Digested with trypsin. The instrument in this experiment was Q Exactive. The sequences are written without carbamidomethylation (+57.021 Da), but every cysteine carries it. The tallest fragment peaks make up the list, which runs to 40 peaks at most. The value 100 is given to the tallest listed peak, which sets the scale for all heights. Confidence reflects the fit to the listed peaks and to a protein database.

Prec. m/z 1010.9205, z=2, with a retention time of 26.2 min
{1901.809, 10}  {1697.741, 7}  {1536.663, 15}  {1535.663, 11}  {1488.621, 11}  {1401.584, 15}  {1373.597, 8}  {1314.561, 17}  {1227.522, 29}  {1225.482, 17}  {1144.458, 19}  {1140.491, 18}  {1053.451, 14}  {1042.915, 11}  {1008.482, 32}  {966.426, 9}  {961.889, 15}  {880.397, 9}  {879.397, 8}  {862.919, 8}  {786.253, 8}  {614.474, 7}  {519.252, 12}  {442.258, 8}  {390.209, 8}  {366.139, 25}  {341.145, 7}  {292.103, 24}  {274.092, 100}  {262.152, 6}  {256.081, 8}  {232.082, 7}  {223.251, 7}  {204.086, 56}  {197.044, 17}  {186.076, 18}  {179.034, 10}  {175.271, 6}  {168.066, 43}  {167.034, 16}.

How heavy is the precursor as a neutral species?
It is 2019.826 Da, since (m/z − 1.00728) × 2 gives that value.

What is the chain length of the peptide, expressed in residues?
Length: 20 residues.

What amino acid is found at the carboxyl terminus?
Arginine [R].

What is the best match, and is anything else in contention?
  VDGSSSSSSSSSSSSWEQSR (0.99)

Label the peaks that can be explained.
mz,ion
262.15,y2
341.15,b4-H2O
390.21,y3
519.25,y4
879.40,y7
966.43,y8
1053.45,y9
1140.49,y10
1227.52,y11
1314.56,y12
1401.58,y13
1488.62,y14

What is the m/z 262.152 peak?
mz=262.152; ion=y2; description=the last 2 residues (SR), charge 1+